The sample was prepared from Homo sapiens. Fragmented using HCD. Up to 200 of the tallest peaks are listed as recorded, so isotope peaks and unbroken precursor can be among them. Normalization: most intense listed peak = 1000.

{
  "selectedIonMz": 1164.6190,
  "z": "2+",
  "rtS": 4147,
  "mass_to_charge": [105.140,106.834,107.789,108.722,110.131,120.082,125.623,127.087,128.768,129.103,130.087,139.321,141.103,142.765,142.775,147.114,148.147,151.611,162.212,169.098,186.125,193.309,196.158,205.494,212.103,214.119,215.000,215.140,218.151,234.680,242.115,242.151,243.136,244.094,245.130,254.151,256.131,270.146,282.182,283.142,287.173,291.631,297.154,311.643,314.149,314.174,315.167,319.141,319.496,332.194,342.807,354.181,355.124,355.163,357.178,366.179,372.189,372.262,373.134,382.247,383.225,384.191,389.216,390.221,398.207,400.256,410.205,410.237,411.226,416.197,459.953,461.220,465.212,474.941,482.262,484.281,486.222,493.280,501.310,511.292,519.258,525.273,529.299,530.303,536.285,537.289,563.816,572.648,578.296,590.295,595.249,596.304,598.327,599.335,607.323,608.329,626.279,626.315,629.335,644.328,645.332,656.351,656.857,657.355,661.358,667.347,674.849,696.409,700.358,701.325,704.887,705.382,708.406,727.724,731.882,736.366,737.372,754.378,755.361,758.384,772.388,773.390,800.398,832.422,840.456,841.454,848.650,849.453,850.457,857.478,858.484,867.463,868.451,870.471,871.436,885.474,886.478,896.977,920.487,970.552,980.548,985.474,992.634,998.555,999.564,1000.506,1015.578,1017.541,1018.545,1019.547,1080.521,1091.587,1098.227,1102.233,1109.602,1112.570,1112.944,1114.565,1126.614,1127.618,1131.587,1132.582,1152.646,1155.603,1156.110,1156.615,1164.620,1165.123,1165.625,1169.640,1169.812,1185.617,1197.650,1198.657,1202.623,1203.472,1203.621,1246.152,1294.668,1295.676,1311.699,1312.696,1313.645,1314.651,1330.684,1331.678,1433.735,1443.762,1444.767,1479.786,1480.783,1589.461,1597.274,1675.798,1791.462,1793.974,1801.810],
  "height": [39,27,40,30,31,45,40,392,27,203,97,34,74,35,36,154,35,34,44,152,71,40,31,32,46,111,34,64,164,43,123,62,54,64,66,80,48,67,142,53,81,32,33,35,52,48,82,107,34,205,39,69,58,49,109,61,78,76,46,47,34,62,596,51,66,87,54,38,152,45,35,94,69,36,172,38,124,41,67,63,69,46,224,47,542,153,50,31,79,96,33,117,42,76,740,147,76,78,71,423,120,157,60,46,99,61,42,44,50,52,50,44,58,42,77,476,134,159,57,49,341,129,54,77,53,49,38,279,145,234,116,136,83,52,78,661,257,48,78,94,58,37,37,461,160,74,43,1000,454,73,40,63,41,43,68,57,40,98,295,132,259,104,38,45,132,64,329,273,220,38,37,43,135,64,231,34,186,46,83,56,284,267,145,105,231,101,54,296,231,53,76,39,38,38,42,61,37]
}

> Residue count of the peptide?
22 amino acid residues.

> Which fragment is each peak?
y10+: 1017.541
y6+: 607.323
b8+: 885.474
y4+: 389.216
y5+: 536.285
y7+: 736.366
b9+: 998.555
y10+ isotope: 1018.545
b6+: 644.328
b7+: 772.388
prec++: 1164.620
y14+: 1443.762
b10+: 1126.614
b12+: 1311.699
y8+: 849.453
prec++ isotope: 1165.123
b12+ isotope: 1312.696
y11+: 1131.587
b8+ isotope: 886.478
a8+: 857.478
y12+: 1202.623
y13+: 1330.684
y14+ isotope: 1444.767
b5+: 529.299
prec++ 2nd isotope: 1165.625
y3+: 332.194
y1-H2O+: 129.103
y12+ isotope: 1203.621
internal PALEA: 482.262
y2+: 218.151
b9+ isotope: 999.564
b7-H2O+: 754.378
b12++: 656.351
y1+: 147.114
y5+ isotope: 537.289
internal PALE: 411.226
b2-NH3+: 169.098
y6+ isotope: 608.329
y13-NH3+: 1313.645
y8+ isotope: 850.457
internal PAL: 282.182
b8-H2O+: 867.463
b11+: 1197.650
y7+ isotope: 737.372
b10+ isotope: 1127.618
prec-NH3++: 1156.110
b7+ isotope: 773.390
internal LEDQ: 486.222
b6+ isotope: 645.332
a8+ isotope: 858.484
internal DQI: 357.178
internal FGN: 319.141
y13-NH3+ isotope: 1314.651
y11+ isotope: 1132.582
y13+ isotope: 1331.678
y11-NH3+: 1114.565
y1-NH3+: 130.087
y6-NH3+: 590.295
b4+: 400.256
b8-NH3+: 868.451
b12-NH3+: 1294.668
y3-NH3+: 315.167
b3+: 287.173
y9+: 920.487
y4-NH3+: 372.189
b6-H2O+: 626.315
b14-NH3++: 731.882
y8-NH3+: 832.422
b11++: 599.335
b14+ isotope: 1480.783
a4+: 372.262
y10-NH3+: 1000.506
y10+ 2nd isotope: 1019.547
b2+: 186.125
internal PALEAF: 629.335
y5-NH3+: 519.258
internal ANPA: 354.181
b3-NH3+: 270.146
internal DQ: 244.094
b11+ isotope: 1198.657
prec-NH3++ isotope: 1156.615
internal TL: 215.140
b5-H2O+: 511.292
internal QI: 242.151
b12++ isotope: 656.857
internal EDQ-H2O: 355.124
b9-H2O+: 980.548
b7-NH3+: 755.361
b12-NH3+ isotope: 1295.676
internal LE: 243.136
internal ANP: 283.142
b14+: 1479.786
internal QAN: 314.149
y4+ isotope: 390.221
internal ALE: 314.174
b17++: 896.977
b5+ isotope: 530.303
b4-H2O+: 382.247
b12++ 2nd isotope: 657.355
internal NP: 212.103
internal EDQ: 373.134
immonium F: 120.082
prec-H2O++: 1155.603

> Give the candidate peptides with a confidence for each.
KGTLEDQIIQANPALEAFGNAK - 99%

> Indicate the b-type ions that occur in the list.
b2, b3, b4, b5, b6, b7, b8, b9, b10, b11, b12, b14 and b17.

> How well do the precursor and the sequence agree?
m/z (calc) = 1164.6133; error = +4.9 ppm.